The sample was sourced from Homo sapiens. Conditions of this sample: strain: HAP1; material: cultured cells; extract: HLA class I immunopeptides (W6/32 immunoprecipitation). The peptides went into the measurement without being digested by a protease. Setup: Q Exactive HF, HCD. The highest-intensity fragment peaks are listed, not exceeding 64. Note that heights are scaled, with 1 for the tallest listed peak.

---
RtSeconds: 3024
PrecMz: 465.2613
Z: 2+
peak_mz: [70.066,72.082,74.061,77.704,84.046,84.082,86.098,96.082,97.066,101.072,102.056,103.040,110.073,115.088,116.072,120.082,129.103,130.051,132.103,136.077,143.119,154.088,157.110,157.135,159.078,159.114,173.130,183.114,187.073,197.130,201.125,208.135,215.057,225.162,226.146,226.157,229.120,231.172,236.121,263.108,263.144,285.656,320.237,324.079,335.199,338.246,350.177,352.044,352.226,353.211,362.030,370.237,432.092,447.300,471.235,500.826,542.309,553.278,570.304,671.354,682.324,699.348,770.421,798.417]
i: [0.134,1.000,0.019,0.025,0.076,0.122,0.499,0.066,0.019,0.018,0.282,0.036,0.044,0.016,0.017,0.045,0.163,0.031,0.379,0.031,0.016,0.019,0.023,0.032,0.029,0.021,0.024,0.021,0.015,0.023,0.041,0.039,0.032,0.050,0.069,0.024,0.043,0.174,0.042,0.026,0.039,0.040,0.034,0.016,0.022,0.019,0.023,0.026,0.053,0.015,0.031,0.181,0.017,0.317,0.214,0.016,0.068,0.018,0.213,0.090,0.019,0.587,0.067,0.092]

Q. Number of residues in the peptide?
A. 8 residues long.

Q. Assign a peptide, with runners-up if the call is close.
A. REGQVEVL, 95%

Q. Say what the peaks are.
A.
ion	m/z
imm V	72.082
imm E-H2O	84.046
imm L/I	86.098
imm Q	101.072
imm E	102.056
y1	132.103
int. EG-CO	159.078
int. EG	187.073
int. VE-CO	201.125
int. VE	229.120
y2	231.172
b4(2+)	236.121
b5(2+)	285.656
b6(2+)	350.177
b4	471.235
a5	542.309
b5-NH3	553.278
b5	570.304
a6	671.354
b6-NH3	682.324
b6	699.348
a7	770.421
b7	798.417

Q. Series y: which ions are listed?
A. y1 and y2.

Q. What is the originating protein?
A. Caveolae-associated protein 1 (CAVIN1, Q6NZI2), residues 329 to 336.

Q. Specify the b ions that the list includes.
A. b4, b5, b6 and b7.